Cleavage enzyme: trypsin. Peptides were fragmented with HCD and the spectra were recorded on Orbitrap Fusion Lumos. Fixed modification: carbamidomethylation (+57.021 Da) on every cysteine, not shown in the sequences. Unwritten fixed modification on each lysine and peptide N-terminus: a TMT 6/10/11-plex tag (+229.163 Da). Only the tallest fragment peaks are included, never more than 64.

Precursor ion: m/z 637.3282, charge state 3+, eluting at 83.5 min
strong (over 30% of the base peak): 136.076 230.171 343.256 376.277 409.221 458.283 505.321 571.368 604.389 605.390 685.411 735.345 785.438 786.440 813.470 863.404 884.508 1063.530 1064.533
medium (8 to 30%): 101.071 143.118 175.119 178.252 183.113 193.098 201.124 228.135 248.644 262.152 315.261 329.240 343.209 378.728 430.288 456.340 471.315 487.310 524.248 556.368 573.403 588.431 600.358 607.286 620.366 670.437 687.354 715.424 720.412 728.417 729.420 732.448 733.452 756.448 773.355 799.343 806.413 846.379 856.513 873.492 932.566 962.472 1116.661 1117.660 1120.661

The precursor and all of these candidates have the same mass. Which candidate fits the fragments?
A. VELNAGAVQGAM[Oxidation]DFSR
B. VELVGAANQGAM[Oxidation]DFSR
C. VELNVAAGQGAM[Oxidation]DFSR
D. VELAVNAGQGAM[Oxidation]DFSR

A, VELNAGAVQGAM[Oxidation]DFSR. Number of matched b and y ions: 12 for A, 9 for B, 9 for C and 8 for D.

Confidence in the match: 0.99
Annotation: 101.071 Imm-Q; 175.119 y1; 228.135 internal-GAV; 230.171 intact tag; 262.152 y2; 329.240 b1; 409.221 y3; 430.288 a2; 458.283 b2; 524.248 y4; 571.368 b3; 607.286 y5-CH4SO; 685.411 b4; 735.345 y7-CH4SO; 756.448 b5; 799.343 y7; 813.470 b6; 856.513 a7; 863.404 y8-CH4SO; 884.508 b7; 962.472 y9-CH4SO
Further peaks fit a co-eluting peptide: LQEQGYDLQVEK [z=3] - 376.277 y1; 471.315 b2; 505.321 y2; 600.358 b3; 604.389 y3; 728.417 b4; 732.448 y4; 785.438 b5; 1063.530 b7